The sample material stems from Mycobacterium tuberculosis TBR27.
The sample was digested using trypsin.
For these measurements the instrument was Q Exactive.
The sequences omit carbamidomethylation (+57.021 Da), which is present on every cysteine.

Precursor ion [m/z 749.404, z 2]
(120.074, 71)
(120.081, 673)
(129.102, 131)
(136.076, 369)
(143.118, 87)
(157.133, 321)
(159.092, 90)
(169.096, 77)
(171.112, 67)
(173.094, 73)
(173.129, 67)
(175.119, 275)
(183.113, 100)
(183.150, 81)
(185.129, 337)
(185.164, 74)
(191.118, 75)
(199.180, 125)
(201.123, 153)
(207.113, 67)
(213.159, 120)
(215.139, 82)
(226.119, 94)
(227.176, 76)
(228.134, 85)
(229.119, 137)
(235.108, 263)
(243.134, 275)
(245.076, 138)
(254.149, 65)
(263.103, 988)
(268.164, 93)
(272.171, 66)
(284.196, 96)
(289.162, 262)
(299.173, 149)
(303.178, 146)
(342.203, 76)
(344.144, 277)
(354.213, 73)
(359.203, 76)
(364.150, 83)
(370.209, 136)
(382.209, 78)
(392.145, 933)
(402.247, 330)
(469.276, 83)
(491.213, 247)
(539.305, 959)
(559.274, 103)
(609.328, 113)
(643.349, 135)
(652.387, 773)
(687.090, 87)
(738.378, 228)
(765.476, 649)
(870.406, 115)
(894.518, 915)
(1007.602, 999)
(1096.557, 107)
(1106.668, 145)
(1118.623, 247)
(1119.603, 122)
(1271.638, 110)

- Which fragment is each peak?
  y1 at 175.119; y3 at 289.162; y4 at 402.247; y5 at 539.305; y6 at 652.387; y7 at 765.476; y8 at 894.518; y9 at 1007.602; y10 at 1106.668; b2 at 263.103; b3 at 392.145; b4 at 491.213; b9 at 1096.557; a2 at 235.108; a3 at 364.150; LG-CO internal at 143.118; LG internal at 171.112; VL-CO internal at 185.164; LL-CO internal at 199.180; EV-CO internal at 201.123; VL internal at 213.159; LE-CO internal at 215.139; LL internal at 227.176; LGG internal at 228.134; EV internal at 229.119; LE internal at 243.134; DE internal at 245.076; EVL internal at 342.203; DEV internal at 344.144; immonium F at 120.081

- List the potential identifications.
  * FDEVLELLHLGGR, probability 0.99

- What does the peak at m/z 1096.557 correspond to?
  m/z 1096.557 is assigned as b9, that is, the first 9 residues (FDEVLELLH), charge 1+.

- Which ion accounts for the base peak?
  m/z 1007.602 = y9; the last 9 residues (LELLHLGGR), charge 1+.

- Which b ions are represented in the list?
  b2, b3, b4 and b9.

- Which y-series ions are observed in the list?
  y1, y3, y4, y5, y6, y7, y8, y9 and y10.